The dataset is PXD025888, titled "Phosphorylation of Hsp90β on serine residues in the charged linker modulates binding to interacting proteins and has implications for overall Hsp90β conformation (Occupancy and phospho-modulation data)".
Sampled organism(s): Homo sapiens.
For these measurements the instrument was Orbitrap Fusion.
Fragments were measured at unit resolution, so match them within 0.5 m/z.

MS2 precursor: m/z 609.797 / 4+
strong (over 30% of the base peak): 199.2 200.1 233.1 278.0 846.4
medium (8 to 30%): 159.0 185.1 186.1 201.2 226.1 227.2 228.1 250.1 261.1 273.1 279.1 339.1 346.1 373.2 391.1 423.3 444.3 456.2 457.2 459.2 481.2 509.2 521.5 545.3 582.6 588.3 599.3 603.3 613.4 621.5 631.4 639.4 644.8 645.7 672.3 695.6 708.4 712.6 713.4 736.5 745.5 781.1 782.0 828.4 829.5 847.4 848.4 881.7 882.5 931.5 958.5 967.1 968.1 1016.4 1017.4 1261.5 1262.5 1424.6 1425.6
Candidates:
  YNLIAVSNHYGGMGGGHYTAFAK[Label:13C(6)15N(2)] (high)
Modifications: a heavy SILAC label on K23 | Cleavages seen: 14 of 22 | Source protein: Ubiquitin carboxyl-terminal hydrolase 15 (USP15, Q9Y4E8) | Location: 875-897 | Organism: Homo sapiens | Neutral mass: 2435.159 Da
Labelled peaks:
m/z 226.1: y2
m/z 250.1: a2
m/z 261.1: b2-NH3
m/z 273.1: y5^2+
m/z 278.0: b2
m/z 373.2: y3
m/z 391.1: b3
m/z 423.3: y7^2+
m/z 444.3: y4
m/z 521.5: y15^3+
m/z 545.3: y5
m/z 588.3: b10^2+ or y17^3+
m/z 631.4: y13^2+
m/z 708.4: y6
m/z 931.5: y18^2+
m/z 967.1: y19^2+
m/z 1016.4: y10
m/z 1017.4: y10 isotope
m/z 1261.5: y13
m/z 1262.5: y13 isotope
m/z 1424.6: y14
m/z 1425.6: y14 isotope